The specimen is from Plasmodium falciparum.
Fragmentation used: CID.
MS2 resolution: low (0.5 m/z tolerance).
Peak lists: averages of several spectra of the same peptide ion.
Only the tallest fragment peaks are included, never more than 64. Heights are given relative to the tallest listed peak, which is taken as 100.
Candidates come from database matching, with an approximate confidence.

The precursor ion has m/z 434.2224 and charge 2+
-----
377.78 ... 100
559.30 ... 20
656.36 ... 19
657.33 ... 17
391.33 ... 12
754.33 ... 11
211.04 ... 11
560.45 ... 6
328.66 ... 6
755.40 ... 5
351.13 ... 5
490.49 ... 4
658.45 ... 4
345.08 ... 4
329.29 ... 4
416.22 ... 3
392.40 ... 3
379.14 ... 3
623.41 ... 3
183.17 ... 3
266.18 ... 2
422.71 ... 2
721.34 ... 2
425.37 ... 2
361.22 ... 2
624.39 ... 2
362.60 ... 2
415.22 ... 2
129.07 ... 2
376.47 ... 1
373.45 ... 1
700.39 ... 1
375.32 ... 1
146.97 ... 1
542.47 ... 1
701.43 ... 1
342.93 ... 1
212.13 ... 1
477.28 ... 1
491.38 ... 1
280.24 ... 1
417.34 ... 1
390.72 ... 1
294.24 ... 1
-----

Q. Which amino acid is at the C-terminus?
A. K, lysine.

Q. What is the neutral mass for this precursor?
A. Mass (neutral) 866.430 Da, computed as (m/z − 1.00728) × 2.

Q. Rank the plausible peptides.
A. LPS[+79.9663]VPFK
Probability: 0.99

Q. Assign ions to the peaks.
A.
ion	m/z
y3 +PFK	391.33
y4 +V	490.49
y6 +PS[+79.9663]	754.33
y6^2	377.78
b2 +LP	211.04
b6	721.34
y5-H3PO4	559.30
y6-H3PO4	656.36
y6-H3PO4^2	328.66
b3-H3PO4	280.24
b4-H3PO4	379.14
b6-H3PO4	623.41
a2	183.17
p-H2O^2	425.37
y3 isotope	392.40
y4 isotope	491.38
y5-H3PO4 isotope	560.45
y6 isotope	755.40

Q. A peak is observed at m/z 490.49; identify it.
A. The annotation at m/z 490.49 is y4, which stands for the last 4 residues (VPFK), charge 1+.